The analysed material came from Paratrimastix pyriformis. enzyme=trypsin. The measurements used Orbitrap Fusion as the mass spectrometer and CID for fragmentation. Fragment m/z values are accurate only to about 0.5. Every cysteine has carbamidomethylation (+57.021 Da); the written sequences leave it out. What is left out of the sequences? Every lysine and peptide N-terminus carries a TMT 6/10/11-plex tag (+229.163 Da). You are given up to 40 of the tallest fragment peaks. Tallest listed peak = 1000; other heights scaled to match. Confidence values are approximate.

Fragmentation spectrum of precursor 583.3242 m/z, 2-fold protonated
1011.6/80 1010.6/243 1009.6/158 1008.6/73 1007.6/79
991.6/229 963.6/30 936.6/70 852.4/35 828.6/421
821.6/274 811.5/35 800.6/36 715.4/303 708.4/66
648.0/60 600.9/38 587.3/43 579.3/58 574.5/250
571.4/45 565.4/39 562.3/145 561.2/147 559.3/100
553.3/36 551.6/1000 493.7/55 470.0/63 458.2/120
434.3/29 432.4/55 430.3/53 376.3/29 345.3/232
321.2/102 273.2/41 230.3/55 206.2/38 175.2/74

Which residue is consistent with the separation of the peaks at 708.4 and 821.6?
The observed gap, 113.2, agrees with the residue mass of leucine or isoleucine (L/I), 113.1.

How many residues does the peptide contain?
7 amino acid residues.

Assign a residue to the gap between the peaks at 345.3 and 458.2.
Gap 112.9: leucine or isoleucine (L/I), residue mass 113.1.

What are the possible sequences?
1. DLEQLYR [almost certain]

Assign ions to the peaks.
175.2 y1, 579.3 y4, 708.4 y5, 821.6 y6, 345.3 b1, 458.2 b2, 587.3 b3, 715.4 b4, 828.6 b5, 991.6 b6, 321.2 y2-NH3, 434.3 y3-NH3, 811.5 b5-NH3, 430.3 a2, 559.3 a3, 800.6 a5, 963.6 a6, 574.5 precursor-H2O^2+

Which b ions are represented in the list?
b1, b2, b3, b4, b5 and b6.

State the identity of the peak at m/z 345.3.
The peak at m/z 345.3 is assigned to b1, which represents the first residue (D), charge 1+.

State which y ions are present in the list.
y1, y4, y5 and y6.